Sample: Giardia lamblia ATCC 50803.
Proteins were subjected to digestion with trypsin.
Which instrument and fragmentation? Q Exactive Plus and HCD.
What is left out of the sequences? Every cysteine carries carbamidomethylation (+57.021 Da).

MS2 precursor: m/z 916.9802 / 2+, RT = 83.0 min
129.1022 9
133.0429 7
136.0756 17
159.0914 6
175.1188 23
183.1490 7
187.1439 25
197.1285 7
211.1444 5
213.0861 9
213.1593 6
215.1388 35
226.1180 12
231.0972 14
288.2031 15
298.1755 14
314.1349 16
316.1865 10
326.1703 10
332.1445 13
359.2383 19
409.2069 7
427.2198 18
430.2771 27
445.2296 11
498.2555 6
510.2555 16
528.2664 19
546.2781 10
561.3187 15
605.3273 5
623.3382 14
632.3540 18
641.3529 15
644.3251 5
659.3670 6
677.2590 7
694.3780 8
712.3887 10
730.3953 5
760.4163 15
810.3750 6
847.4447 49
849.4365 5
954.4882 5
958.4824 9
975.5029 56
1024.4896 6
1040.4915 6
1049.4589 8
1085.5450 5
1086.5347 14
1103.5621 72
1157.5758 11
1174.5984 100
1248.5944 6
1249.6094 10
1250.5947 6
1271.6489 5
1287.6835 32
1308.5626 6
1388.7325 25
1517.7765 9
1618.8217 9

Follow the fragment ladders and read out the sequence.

Since the precursor at m/z 916.9802 has charge 2+, its neutral mass is 1831.946 Da.

Reading from the C-terminal end, the y series starts at water plus a proton (19.018):
y1 175.1188: +156.1010 = R
y2 288.2031: +113.0843 = L/I
y3 359.2383: +71.0352 = A
y4 430.2771: +71.0388 = A
y5 561.3187: +131.0416 = M
y6 632.3540: +71.0353 = A
y7 760.4163: +128.0623 = Q
y8 847.4447: +87.0284 = S
y9 975.5029: +128.0582 = Q
y10 1103.5621: +128.0592 = Q
y11 1174.5984: +71.0363 = A
y12 1287.6835: +113.0851 = L/I
y13 1388.7325: +101.0490 = T
y14 1517.7765: +129.0440 = E
y15 1618.8217: +101.0452 = T
Step from the final y ion to the whole peptide (MH+): 214.13 = a gap, perhaps L/I + T

b ladder, read from the N-terminal end, beginning with a proton (1.007):
b2 215.1388: +214.1315 = a gap, perhaps L/I + T
b3 316.1865: +101.0477 = T
b4 445.2296: +129.0431 = E
b5 546.2781: +101.0485 = T
b6 659.3670: +113.0889 = L/I
b7 730.3953: +71.0283 = A

From these steps alone: {214.1315}TETLAQQSQAMAALR. L stands for leucine or isoleucine, which have the same mass.

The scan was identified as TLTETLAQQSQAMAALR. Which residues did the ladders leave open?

- TL: calculated 214.132, observed 214.1315
Whole peptide: calculated 1831.946 Da, measured 1831.946.

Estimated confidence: 0.99
Annotated peaks:
175.1188  y1
288.2031  y2
359.2383  y3
430.2771  y4
561.3187  y5
632.3540  y6
760.4163  y7
847.4447  y8
975.5029  y9
1103.5621  y10
1174.5984  y11
1287.6835  y12
1388.7325  y13
1517.7765  y14
1618.8217  y15
215.1388  b2
316.1865  b3
445.2296  b4
546.2781  b5
659.3670  b6
730.3953  b7
958.4824  y9-17
1085.5450  y10-18
1086.5347  y10-17
1157.5758  y11-17
197.1285  b2-18
298.1755  b3-18
427.2198  b4-18
528.2664  b5-18
641.3529  b6-18
712.3887  b7-18
187.1439  a2
213.0861  internal TE-18
231.0972  internal TE
314.1349  internal TET-18
332.1445  internal TET